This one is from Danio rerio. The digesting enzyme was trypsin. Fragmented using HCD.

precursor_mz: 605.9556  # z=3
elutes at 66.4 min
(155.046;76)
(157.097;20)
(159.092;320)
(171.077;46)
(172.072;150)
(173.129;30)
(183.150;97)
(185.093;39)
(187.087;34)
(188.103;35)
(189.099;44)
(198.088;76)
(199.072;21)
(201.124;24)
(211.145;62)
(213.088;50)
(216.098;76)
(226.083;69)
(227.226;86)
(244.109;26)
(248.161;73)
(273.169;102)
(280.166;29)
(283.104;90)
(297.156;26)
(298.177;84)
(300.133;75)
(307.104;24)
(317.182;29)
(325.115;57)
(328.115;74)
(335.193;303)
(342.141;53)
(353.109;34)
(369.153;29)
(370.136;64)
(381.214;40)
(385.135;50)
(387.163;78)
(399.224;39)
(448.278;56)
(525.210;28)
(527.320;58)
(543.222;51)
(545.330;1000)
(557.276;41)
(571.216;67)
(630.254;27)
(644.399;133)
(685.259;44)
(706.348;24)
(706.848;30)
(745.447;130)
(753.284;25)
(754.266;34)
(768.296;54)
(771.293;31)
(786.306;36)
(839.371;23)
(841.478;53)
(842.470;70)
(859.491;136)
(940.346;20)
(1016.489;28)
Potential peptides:
1. GNQSPDDGWNTVPISTK, probability 99%
Theoretical neutral mass: 1814.8435 Da; Matched intensity: 77%; Backbone bonds with an ion: 11 of 16; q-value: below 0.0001; Protein: Eukaryotic translation initiation factor 4 gamma 1-like isoform X1 (eif4g1b, A0AC58HE06); Residues: 1114-1130; Protein's organism: Danio rerio
Peaks accounted for:
ion	m/z
y2	248.161
y3	335.193
y4	448.278
y5	545.330
y5^2+	273.169
y6	644.399
y7	745.447
y8	859.491
b2	172.072
b3	300.133
b4	387.163
b8	771.293
y3-H2O	317.182
y5-H2O	527.320
y8-H2O	841.478
y8-NH3	842.470
y13-H2O^2+	706.348
b2-NH3	155.046
b3-NH3	283.104
b4-H2O	369.153
b4-NH3	370.136
b8-H2O	753.284
b8-NH3	754.266
b9-NH3	940.346
SP-CO internal	157.097
TV-CO internal	173.129
PI-CO internal	183.150
SP internal	185.093
QS-CO internal	188.103
QS-H2O internal	198.088
TV internal	201.124
PI internal	211.145
PD internal	213.088
QS internal	216.098
GW internal	244.109
TVP-H2O internal	280.166
TVP internal	298.177
PDD internal	328.115
PDDG internal	385.135
PIST internal	399.224
PDDGW internal	571.216
PDDGWN internal	685.259
y13-H2O^2+ isotope	706.848